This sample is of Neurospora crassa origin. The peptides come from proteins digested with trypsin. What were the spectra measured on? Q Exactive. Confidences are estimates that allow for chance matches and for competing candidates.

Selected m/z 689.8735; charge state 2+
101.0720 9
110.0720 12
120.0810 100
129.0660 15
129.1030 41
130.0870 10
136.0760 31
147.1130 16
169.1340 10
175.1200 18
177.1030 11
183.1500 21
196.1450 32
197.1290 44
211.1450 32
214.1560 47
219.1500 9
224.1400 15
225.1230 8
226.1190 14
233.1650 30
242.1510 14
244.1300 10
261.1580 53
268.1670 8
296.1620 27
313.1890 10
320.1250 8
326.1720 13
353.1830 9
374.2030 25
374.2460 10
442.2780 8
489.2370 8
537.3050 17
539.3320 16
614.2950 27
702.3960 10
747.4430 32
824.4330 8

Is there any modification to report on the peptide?
No, nothing to report.

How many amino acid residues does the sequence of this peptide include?
The peptide is 12 residues long.

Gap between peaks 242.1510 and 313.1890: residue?
The gap equals 71.0380 and corresponds to alanine (A), which has a residue mass of 71.0371.

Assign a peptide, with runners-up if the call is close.
QLAGFDPLYINK 0.99

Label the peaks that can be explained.
- 101.0720: a1
- 120.0810: imm. F
- 129.0660: internal AG
- 129.1030: y1-H2O
- 130.0870: y1-NH3
- 136.0760: imm. Y
- 147.1130: y1
- 183.1500: internal PL-CO
- 211.1450: internal PL
- 214.1560: a2
- 224.1400: b2-H2O
- 225.1230: b2-NH3
- 242.1510: b2
- 244.1300: y2-NH3
- 261.1580: y2
- 296.1620: b3-NH3
- 313.1890: b3
- 320.1250: internal GFD
- 326.1720: internal DPL
- 353.1830: b4-NH3
- 374.2460: y3
- 489.2370: internal DPLY
- 537.3050: y4
- 614.2950: b6-H2O
- 747.4430: y6
- 824.4330: b8-H2O

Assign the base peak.
The ion imm. F accounts for m/z 120.0810: the immonium ion of phenylalanine.

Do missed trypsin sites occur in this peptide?
No.

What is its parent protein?
UDP-N-acetylglucosamine diphosphorylase (NCU02109, Q7SDM4), residues 45 to 56.